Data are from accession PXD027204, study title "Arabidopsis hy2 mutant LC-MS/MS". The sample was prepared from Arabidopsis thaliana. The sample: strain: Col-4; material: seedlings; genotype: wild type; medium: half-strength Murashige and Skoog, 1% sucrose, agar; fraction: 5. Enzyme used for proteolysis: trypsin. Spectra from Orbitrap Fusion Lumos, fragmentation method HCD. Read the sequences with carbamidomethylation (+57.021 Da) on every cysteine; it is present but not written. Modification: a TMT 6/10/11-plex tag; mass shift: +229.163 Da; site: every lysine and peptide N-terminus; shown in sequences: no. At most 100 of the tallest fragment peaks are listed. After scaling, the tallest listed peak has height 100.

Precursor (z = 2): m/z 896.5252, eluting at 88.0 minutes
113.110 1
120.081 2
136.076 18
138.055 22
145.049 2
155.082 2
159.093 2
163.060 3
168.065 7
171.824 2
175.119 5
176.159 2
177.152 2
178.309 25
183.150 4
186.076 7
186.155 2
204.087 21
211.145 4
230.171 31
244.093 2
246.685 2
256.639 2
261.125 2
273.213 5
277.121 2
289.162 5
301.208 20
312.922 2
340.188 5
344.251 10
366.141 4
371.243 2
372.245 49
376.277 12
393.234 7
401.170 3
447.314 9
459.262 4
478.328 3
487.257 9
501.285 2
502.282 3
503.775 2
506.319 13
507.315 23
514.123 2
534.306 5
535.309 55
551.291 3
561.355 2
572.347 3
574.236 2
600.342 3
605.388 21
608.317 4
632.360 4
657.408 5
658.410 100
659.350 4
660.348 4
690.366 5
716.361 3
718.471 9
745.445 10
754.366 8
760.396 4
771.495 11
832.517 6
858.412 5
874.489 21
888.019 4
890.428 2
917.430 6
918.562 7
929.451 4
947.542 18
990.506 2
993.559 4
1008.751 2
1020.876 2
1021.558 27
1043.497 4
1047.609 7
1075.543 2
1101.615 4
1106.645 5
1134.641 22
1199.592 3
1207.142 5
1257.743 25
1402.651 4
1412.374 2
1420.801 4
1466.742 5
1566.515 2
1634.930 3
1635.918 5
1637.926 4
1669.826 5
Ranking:
- AAYPIEFIPNAK, 99%
PTMs: only the fixed ones
Chemical formula: C80[13C]8H136N16[15N]2O21
Error: +1.2 ppm
Share of listed intensity explained: 60%
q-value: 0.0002
Measured neutral mass: 1791.036 Da
Stretches of unproven order: none
Fragment ions:
- 658.410: y_4
- 535.309: b_3
- 372.245: b_2
- 230.171: tag ion
- 1021.558: b_7
- 1257.743: y_9
- 507.315: a_3
- 1134.641: b_8
- 874.489: b_6
- 301.208: b_1
- 136.076: immonium Y
- 376.277: y_1
- 771.495: y_5
- 745.445: b_5
- 344.251: a_2
- 447.314: y_2
- 487.257: internal PIEF
- 1047.609: y_7
- 918.562: y_6
- 1106.645: a_8
- 340.188: internal PIE
- 273.213: a_1
- 993.559: a_7
- 183.150: internal PI-28
- 211.145: internal PI
- 888.019: p-17^2
- 632.360: b_4
- 1420.801: y_10
- 600.342: internal PIEFI
- 561.355: y_3
- 277.121: internal EF
- 120.081: immonium F
- 261.125: internal YP
Apparently also in the isolation window: M[+15.9949]VYDYYASGAEDQWTLQENR [z=3] - y_1 175.119, y_2 289.162, y_5 659.350, b_4 754.366, y_6 760.396, b_5 917.430